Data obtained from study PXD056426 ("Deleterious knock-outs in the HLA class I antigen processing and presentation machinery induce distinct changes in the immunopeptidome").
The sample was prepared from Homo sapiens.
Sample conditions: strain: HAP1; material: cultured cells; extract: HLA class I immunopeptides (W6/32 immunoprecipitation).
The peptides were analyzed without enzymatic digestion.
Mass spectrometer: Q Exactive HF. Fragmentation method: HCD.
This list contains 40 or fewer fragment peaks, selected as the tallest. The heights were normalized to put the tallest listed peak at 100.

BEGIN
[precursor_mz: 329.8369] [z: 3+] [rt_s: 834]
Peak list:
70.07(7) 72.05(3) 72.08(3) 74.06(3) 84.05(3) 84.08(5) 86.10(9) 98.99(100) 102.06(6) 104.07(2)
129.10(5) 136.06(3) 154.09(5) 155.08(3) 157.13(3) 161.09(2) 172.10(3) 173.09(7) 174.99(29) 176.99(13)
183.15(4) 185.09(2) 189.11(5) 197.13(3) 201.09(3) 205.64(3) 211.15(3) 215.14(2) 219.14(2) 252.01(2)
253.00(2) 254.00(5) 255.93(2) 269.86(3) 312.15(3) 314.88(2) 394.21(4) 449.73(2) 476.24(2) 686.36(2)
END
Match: AETSSRHSL (very likely)
PTMs: none
Share of listed intensity explained: 15%
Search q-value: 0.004
From protein: Cytosolic endo-beta-N-acetylglucosaminidase (ENGASE, Q8NFI3)
Protein positions: 531-539
Species: Homo sapiens
Precursor neutral mass: 986.489 Da
Stretches of unproven order: A1-E2, S4-H7, S8-L9
Explained peaks:
mz,ion
219.14,y2
686.36,y6
394.21,y7^2
201.09,b2
449.73,y8-H2O^2
173.09,a2
74.06,imm T
84.05,imm E-H2O
86.10,imm L/I
102.06,imm E